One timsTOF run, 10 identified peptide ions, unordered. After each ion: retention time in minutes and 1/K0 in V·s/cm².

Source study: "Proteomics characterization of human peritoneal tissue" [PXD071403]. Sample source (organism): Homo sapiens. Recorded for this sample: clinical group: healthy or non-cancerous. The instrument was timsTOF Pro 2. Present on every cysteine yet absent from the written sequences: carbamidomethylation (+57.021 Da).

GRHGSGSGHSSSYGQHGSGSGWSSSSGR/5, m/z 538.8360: 5.0 min, 1/K0 0.828
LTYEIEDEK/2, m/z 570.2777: 14.5 min, 1/K0 0.894
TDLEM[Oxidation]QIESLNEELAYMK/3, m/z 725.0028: 38.8 min, 1/K0 0.929
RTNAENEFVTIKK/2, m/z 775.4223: 9.7 min, 1/K0 1.005
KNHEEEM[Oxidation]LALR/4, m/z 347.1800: 7.4 min, 1/K0 0.687
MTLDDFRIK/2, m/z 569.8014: 24.2 min, 1/K0 0.911
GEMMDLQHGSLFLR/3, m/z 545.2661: 27.9 min, 1/K0 0.765
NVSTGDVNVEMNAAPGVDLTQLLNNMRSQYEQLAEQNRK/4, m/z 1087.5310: 40.1 min, 1/K0 1.184
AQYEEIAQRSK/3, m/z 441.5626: 7.9 min, 1/K0 0.715
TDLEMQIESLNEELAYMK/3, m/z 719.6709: 38.7 min, 1/K0 0.925